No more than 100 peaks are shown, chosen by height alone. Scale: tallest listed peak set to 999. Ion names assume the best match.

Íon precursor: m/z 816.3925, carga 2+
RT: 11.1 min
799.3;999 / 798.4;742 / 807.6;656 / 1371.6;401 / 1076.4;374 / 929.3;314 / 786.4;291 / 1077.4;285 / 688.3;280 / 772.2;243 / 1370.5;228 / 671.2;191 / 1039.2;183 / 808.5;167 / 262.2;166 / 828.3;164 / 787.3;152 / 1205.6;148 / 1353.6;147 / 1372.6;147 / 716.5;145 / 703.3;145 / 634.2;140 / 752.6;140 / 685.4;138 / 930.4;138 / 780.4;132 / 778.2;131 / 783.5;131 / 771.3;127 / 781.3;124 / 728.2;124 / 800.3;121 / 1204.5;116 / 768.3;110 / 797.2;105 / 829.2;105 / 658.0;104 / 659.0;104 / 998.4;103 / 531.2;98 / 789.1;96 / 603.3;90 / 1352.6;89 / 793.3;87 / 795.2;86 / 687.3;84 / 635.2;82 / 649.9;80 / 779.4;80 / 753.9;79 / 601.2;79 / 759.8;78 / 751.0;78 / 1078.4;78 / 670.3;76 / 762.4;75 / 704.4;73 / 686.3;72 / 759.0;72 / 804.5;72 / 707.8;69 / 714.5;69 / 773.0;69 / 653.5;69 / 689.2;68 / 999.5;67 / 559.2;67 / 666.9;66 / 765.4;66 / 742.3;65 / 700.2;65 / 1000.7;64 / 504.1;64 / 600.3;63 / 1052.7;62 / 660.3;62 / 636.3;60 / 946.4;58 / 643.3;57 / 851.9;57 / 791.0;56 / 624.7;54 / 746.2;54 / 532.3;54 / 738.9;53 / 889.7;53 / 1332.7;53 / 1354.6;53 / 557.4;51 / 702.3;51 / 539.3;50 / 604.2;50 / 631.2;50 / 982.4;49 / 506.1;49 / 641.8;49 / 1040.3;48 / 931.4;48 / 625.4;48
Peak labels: 262.2 y2, 506.1 y4, 634.2 y6, 771.3 y7, 828.3 y8, 929.3 y9, 1076.4 y10, 1204.5 y11, 1332.7 y12, 666.9 y12 2+, 716.5 y13 2+, 703.3 b6, 804.5 b7, 998.4 b9, 1370.5 b13, 559.2 y5-H2O, 539.3 b5-NH3, 685.4 b6-H2O, 786.4 b7-H2O, 1352.6 b13-H2O, 1353.6 b13-NH3, 807.6 precursor-H2O 2+, 704.4 b6 isotope, 829.2 y8 isotope, 930.4 y9 isotope, 999.5 b9 isotope, 1077.4 y10 isotope, 1354.6 b13-NH3 isotope
Leading candidate: EAVQKFTGHGAEDSR (confidence 99%)
Formula: C68H106N22O25
Monoisotopic mass: 1630.7699 Da
Share of listed intensity explained: 35%
Backbone bonds with an ion: 10 of 14
Protein: Serum amyloid A-3 protein (Saa3, P04918)
Protein positions: 81-95
Taxon: Mus musculus
Order not fixed by the main ion series: E1-A2, G10-A11, E12-D13, S14-R15

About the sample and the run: This one is from Mus musculus. Proteolytic enzyme: trypsin. Instrument: Orbitrap Fusion ETD. Expect fragment mass errors of up to 0.5 m/z.